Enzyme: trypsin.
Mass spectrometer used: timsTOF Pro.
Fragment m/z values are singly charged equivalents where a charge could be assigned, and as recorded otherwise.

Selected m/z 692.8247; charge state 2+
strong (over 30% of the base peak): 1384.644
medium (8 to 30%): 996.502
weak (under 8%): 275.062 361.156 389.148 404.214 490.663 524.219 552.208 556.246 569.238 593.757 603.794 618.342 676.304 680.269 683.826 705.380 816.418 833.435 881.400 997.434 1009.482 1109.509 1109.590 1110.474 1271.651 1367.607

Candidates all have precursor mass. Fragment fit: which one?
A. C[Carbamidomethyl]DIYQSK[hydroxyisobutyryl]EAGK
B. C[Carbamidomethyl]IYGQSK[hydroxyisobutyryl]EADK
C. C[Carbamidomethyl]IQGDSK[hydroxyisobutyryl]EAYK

Candidate A. Match counts for b and y ions: 10 for A, 0 for B and 0 for C.

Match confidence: probable, 90%
Assigned peaks: a3 = 361.156, b3 = 389.148, y4 = 404.214, a4 = 524.219, b4 = 552.208, y10-H2O^2 = 603.794, y5 = 618.342, b5 = 680.269, precursor-H2O^2 = 683.826, y6 = 705.380, y7-NH3 = 816.418, y7 = 833.435, y8 = 996.502, y9 = 1109.590, b8 = 1110.474, precursor = 1384.644